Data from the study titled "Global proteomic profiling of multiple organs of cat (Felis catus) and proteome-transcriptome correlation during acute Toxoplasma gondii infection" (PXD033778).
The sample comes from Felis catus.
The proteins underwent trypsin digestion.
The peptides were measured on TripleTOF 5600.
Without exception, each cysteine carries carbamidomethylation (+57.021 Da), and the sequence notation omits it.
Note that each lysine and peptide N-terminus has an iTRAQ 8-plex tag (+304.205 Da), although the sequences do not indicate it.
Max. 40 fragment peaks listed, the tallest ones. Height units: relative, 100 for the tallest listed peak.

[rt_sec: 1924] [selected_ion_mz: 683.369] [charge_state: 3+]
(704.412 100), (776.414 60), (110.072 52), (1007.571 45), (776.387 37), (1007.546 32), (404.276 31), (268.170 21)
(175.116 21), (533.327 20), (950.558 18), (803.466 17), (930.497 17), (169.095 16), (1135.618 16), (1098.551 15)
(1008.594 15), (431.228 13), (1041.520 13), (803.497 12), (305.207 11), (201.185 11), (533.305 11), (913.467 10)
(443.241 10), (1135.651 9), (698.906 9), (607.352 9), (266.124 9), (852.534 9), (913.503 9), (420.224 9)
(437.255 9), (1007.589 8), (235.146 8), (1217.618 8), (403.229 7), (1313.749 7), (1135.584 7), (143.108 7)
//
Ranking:
* VEAGDHQGFVPAVYVR: 99%
Modified residues: only the fixed ones
Calculated monoisotopic mass: 2047.0794 Da
Bond coverage: 11 of 15
Protein: Spectrin alpha, erythrocytic 1 (SPTA1, A0ABI7X200)
Taxon: Felis catus
Precursor neutral mass: 2047.085 Da
Residues the ladder does not order: A3-D5, A12-V13, Y14-V15
Annotated peaks: 110.072 (imm. H), 169.095 (internal PA), 175.116 (y1), 266.124 (internal HQ), 404.276 (b1), 420.224 (y3-NH3), 431.228 (internal PAVY), 437.255 (y3), 533.327 (b2), 607.352 (y5), 704.412 (y6), 776.414 (b5), 803.466 (y7), 913.467 (b6), 950.558 (y8), 1007.571 (y9), 1041.520 (b7), 1098.551 (b8), 1135.618 (y10)